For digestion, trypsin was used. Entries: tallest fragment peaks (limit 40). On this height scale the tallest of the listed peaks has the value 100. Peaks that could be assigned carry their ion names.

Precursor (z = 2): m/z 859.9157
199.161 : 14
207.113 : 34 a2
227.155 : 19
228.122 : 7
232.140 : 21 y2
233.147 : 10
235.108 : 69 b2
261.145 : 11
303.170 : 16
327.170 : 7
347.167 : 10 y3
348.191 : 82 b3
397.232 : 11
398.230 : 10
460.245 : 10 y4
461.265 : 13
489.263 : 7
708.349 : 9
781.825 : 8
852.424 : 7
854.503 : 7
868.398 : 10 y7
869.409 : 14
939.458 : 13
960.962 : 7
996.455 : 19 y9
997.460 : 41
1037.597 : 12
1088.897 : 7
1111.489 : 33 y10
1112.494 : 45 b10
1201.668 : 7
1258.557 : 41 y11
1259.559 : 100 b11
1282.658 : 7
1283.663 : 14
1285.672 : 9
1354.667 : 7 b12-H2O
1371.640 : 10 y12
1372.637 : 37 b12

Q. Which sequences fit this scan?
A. SFLIFDGAC(cam)TFLDGR
Conf.: 0.99